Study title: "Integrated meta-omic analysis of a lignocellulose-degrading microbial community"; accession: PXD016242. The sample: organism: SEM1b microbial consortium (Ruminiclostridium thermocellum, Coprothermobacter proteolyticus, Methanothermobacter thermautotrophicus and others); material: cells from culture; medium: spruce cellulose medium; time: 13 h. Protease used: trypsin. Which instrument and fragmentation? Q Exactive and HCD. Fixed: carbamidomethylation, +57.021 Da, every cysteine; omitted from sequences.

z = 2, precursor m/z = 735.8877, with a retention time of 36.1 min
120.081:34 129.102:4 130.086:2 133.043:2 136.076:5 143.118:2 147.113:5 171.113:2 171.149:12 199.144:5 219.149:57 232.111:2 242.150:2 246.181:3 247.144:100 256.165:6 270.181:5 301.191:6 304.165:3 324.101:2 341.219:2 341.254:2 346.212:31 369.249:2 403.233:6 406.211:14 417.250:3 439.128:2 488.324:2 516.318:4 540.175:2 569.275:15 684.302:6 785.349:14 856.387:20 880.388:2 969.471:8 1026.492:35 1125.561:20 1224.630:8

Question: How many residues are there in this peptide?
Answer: The peptide is 13 residues long.

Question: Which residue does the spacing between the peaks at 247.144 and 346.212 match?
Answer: The gap is 99.068, which matches valine (V), residue mass 99.068.

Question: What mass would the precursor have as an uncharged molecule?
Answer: Evaluating 2 × (m/z − 1.00728) gives 1469.761 Da.

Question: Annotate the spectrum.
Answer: 147.113 is y1 +K, 246.181 is y2 +V, 406.211 is y3 +C, 569.275 is y4 +Y, 684.302 is y5 +D, 785.349 is y6 +T, 856.387 is y7 +A, 969.471 is y8 +L, 1026.492 is y9 +G, 1125.561 is y10 +V, 1224.630 is y11 +V, 247.144 is b2 +VF, 346.212 is b3 +V, 129.102 is y1-H2O, 130.086 is y1-NH3, 219.149 is a2, 143.118 is GL-CO internal, 171.113 is GL internal, 171.149 is VV-CO internal, 199.144 is VV internal, 242.150 is GLA internal, 256.165 is VVG internal, 270.181 is VGL internal, 324.101 is YC internal, 341.219 is VGLA internal, 369.249 is VVGL internal, 403.233 is FVVG internal, 439.128 is DYC internal, 540.175 is TDYC internal, 120.081 is imm. F, 133.043 is imm. C(cam), 136.076 is imm. Y

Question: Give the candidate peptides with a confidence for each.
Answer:
- VFVVGLATDYCVK | very high, 99%

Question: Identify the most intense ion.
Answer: m/z 247.144 = b2; the first 2 residues (VF), charge 1+.

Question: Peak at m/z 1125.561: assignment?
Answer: Peak m/z 1125.561 -> y10: the last 10 residues (VGLATDYCVK), charge 1+.